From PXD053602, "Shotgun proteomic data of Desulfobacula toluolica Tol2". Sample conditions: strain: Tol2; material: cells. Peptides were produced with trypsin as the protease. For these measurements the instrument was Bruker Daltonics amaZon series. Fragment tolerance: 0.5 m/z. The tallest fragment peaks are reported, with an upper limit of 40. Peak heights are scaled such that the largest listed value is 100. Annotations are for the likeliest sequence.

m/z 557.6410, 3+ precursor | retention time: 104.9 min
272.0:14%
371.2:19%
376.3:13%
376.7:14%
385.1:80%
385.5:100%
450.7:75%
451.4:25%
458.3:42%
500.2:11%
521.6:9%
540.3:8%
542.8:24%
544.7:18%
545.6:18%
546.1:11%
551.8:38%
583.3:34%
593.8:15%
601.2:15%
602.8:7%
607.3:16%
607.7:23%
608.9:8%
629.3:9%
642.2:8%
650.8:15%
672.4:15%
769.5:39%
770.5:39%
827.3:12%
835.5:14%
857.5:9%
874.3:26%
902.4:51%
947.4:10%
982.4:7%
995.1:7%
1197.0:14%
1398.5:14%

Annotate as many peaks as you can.
y2 +PR 272.0, y3 +V 371.2, y4 +S 458.3, y6 +IT 672.4, y7 +P 769.5, y7++ 385.5, y8++ +M 450.7, y10++ +GM 544.7, y11++ +I 601.2, b5 583.3, b8 +GMM 902.4, b9++ +P 500.2, b11++ +IT 607.7, b12++ +S 650.8, y7-H2O++ 376.3, b9-NH3 982.4, precursor-H2O+++ 551.8

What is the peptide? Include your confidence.
- VKEIIGMMPITSVPR (0.99)

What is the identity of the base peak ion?
m/z 385.5 is due to y7++, that is, the last 7 residues (PITSVPR), charge 2+.

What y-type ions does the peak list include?
y2, y3, y4, y6, y7, y8, y10 and y11.